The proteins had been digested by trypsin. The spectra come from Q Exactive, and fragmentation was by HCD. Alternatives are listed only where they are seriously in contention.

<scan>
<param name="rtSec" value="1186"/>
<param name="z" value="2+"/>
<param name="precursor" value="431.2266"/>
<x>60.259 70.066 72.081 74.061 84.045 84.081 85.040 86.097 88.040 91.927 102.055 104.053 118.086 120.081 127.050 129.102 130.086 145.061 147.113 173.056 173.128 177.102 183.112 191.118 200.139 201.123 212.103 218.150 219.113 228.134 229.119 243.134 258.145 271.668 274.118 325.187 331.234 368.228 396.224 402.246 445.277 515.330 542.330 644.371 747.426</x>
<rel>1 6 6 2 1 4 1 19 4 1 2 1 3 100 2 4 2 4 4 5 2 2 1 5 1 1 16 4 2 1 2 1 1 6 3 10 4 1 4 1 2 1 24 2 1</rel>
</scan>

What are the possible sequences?
DGFPNIAK (99%)

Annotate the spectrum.
70.066: imm P; 84.081: imm K-NH3; 86.097: imm L/I; 88.040: a1; 120.081: imm F; 129.102: y1-H2O; 130.086: y1-NH3; 145.061: a2; 147.113: y1; 173.056: b2; 200.139: y2-H2O; 201.123: y2-NH3; 212.103: int(PN); 218.150: y2; 228.134: int(NI); 271.668: y5++; 325.187: int(PNI); 331.234: y3; 396.224: int(PNIA); 445.277: y4; 542.330: y5